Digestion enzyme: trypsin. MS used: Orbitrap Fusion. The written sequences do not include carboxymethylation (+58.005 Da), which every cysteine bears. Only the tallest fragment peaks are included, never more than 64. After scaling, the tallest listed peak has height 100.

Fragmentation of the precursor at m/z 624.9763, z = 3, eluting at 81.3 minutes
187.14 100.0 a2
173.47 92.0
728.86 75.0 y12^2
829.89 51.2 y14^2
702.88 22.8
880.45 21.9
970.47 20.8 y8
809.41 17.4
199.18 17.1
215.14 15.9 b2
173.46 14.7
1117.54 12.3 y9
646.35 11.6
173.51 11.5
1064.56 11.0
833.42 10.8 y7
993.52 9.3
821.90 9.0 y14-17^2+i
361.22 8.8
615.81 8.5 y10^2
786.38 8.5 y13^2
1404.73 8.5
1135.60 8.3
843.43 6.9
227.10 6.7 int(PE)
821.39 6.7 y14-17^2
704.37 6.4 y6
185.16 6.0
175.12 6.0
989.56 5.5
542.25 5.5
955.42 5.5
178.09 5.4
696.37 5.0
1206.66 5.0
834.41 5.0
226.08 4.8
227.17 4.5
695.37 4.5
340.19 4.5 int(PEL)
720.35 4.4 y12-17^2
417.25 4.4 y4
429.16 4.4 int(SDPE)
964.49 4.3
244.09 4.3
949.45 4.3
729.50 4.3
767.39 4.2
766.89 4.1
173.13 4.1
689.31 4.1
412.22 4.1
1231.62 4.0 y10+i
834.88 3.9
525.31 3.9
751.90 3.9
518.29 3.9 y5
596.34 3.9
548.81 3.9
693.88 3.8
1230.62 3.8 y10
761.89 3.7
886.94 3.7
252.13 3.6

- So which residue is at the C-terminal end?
  The residue is lysine (K).

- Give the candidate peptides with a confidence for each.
  TLSDPELFHEWTGNVK, confident

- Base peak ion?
  m/z: 187.14 | Ion: a2 | Description: the first 2 residues (TL), charge 1+, minus CO

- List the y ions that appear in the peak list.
  y4, y5, y6, y7, y8, y9, y10, y12, y13 and y14.